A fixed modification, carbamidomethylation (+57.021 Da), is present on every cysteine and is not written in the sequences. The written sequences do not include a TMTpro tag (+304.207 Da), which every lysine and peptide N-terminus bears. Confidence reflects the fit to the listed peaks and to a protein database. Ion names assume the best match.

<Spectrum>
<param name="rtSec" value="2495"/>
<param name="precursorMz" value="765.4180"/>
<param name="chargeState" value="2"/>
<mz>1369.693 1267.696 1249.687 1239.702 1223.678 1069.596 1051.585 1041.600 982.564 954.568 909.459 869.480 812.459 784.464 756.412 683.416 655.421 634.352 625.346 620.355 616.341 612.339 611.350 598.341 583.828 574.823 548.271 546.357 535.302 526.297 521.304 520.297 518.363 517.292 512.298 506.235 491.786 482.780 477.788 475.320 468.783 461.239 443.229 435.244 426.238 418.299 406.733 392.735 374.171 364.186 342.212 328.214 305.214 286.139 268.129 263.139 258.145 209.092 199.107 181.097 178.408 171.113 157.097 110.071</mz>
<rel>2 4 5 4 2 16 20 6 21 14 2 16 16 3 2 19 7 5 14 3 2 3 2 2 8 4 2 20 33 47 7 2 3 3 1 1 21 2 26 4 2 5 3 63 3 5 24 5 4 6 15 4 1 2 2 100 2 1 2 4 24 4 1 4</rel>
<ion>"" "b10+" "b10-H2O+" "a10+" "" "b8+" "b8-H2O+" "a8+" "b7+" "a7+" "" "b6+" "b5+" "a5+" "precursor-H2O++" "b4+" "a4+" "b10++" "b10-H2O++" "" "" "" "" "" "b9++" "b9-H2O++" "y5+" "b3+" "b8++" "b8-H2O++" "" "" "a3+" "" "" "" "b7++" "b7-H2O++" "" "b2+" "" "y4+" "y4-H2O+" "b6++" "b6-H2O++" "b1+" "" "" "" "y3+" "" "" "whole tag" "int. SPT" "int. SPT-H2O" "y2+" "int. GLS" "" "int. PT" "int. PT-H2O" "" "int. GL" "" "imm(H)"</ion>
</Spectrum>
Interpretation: LGAHEGLSPTPF, probability 99%
Modifications: only the fixed ones | Calculated monoisotopic mass: 1528.8210 Da | Precursor mass error: +0.3 ppm | Intensity explained: 79% | Bond coverage: 10 of 11 | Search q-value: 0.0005 | Protein match: Transcription factor 12 (TCF12, Q99081) | Location: 91-102 | Observed mass: 1528.821 Da | Specificity: one end was not made by the enzyme | Order not fixed by the main ion series: P11-F12

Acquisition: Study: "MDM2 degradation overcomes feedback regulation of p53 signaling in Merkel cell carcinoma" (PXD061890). This one is from Homo sapiens. Protein cleavage by trypsin. The instrument was Orbitrap Fusion Lumos, and the fragmentation method was HCD.